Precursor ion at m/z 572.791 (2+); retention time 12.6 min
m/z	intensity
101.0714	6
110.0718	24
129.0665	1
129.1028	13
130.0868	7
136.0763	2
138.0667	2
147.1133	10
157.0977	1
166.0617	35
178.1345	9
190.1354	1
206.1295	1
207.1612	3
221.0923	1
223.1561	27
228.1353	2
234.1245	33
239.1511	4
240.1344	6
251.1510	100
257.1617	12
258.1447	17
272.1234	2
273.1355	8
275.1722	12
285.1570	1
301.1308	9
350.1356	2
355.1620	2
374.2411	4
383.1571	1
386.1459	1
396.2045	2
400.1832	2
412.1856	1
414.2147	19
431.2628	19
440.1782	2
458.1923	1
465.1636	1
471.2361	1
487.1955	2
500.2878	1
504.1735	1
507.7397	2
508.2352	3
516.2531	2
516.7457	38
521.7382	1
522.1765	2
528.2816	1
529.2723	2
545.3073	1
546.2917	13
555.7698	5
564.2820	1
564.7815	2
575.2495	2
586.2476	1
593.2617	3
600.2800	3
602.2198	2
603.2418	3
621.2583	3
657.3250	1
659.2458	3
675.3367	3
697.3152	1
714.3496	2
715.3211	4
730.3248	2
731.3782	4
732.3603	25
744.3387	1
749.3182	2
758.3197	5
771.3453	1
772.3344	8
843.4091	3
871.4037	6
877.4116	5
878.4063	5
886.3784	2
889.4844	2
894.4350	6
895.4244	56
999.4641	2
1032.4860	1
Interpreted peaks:
147.11 → y1 +K
275.17 → y2 +Q
374.24 → y3 +V
431.26 → y4 +G
545.31 → y5 +N
731.38 → y7 +GE
894.44 → y8 +Y
516.25 → y9²⁺ +H
251.15 → b2 +LH
414.21 → b3 +Y
471.24 → b4 +G
600.28 → b5 +E
771.35 → b7 +NG
129.10 → y1-H2O
130.09 → y1-NH3
257.16 → y2-H2O
258.14 → y2-NH3
528.28 → y5-NH3
657.33 → y6-NH3
714.35 → y7-NH3
877.41 → y8-NH3
507.74 → y9-NH3²⁺
396.20 → b3-H2O
223.16 → a2
564.28 → precursor-NH3²⁺
157.10 → internal GV
221.09 → internal YG
228.14 → internal VQ
273.14 → internal HY-CO
285.16 → internal GVQ
301.13 → internal HY
350.14 → internal YGE
400.18 → internal ENGV
487.20 → internal HYGE
101.07 → immonium Q
110.07 → immonium H
136.08 → immonium Y
564.78 → precursor-NH3²⁺+i
Peptide call: LHYGENGVQK, firm, 99%
Calculated monoisotopic mass: 1143.5673 Da | Intensity explained: 51% | Bond coverage: 9 of 9 | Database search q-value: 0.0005 | Source protein: Semenogelin-1 (SEMG1, P04279) | Taxon: Homo sapiens | Order not shown by the fragments: none

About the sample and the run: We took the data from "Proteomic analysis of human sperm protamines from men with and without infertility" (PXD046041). The sample was sourced from Homo sapiens. Conditions of this sample: material: sperm; extract: acid-extracted protamines, gel bands of protamine 1 and 2. Enzymatic digestion was performed using trypsin. MS used: Orbitrap Fusion Lumos.